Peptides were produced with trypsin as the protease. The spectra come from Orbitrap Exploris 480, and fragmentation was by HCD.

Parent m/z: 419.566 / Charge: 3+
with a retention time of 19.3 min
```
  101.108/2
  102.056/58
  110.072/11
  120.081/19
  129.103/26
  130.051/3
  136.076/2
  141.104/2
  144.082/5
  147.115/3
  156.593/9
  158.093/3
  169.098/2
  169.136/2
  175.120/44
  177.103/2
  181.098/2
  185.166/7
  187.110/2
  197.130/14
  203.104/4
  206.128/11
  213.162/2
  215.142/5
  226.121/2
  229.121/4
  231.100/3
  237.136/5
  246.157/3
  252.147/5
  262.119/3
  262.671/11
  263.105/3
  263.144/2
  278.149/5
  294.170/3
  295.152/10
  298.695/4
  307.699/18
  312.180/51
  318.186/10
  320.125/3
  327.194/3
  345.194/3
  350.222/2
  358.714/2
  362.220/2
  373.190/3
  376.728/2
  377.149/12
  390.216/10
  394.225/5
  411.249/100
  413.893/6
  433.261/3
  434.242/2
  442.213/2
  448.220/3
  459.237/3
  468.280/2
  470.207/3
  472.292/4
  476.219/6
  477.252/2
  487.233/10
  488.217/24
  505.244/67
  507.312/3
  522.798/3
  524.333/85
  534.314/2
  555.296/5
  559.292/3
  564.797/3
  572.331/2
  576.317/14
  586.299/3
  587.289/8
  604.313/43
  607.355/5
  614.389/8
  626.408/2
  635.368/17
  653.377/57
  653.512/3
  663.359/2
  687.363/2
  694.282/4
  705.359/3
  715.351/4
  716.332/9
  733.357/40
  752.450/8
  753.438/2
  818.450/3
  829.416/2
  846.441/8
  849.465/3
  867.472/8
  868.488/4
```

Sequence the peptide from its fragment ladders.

The precursor m/z of 419.566 at charge 3+ translates to a neutral mass of 1255.676 Da.

From the C-terminus, the y series, with water plus one proton (19.018) as its origin:
y1 175.120: +156.102 = R
y2 312.180: +137.060 = H
y3 411.249: +99.069 = V
y4 524.333: +113.084 = L/I
y5 653.377: +129.044 = E
y6 752.450: +99.073 = V
y7 867.472: +115.022 = D
The whole peptide (MH+) lies 389.21 above the last y ion, matching a gap, left open

b series read N-terminus first; origin at a proton (1.007):
b ion 390.216: +389.209 = a gap, left open
b ion 505.244: +115.028 = D
b ion 604.313: +99.069 = V
b ion 733.357: +129.044 = E
b ion 846.441: +113.084 = L/I
Subtracting water and the last b ion from MH+: 392.23 = a gap, left open

Sequence with mass gaps: <389.209>DVELVHR. Read L as L or I.

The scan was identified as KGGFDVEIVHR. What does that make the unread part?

Gap 389.209 -> KGGF (389.206)
Peptide mass: 1255.667 Da (calculated).

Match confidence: firm
Peak assignments:
- 175.120: y1+
- 312.180: y2+
- 156.593: y2++
- 411.249: y3+
- 206.128: y3++
- 524.333: y4+
- 262.671: y4++
- 653.377: y5+
- 327.194: y5++
- 752.450: y6+
- 376.728: y6++
- 867.472: y7+
- 434.242: y7++
- 564.797: y10++
- 390.216: b4+
- 505.244: b5+
- 604.313: b6+
- 733.357: b7+
- 846.441: b8+
- 158.093: y1-NH3+
- 294.170: y2-H2O+
- 295.152: y2-NH3+
- 394.225: y3-NH3+
- 635.368: y5-H2O+
- 318.186: y5-H2O++
- 849.465: y7-H2O+
- 169.098: b2-NH3+
- 226.121: b3-NH3+
- 373.190: b4-NH3+
- 487.233: b5-H2O+
- 488.217: b5-NH3+
- 586.299: b6-H2O+
- 587.289: b6-NH3+
- 715.351: b7-H2O+
- 716.332: b7-NH3+
- 829.416: b8-NH3+
- 101.108: a1+
- 362.220: a4+
- 477.252: a5+
- 576.317: a6+
- 705.359: a7+
- 818.450: a8+
- 413.893: precursor-NH3+++
- 185.166: int IV-CO
- 213.162: int IV
- 229.121: int VE
- 237.136: int VH
- 262.119: int GGF
- 263.105: int FD
- 320.125: int GFD
- 350.222: int IVH
- 377.149: int GGFD
- 102.056: imm(E)
- 110.072: imm(H)
- 120.081: imm(F)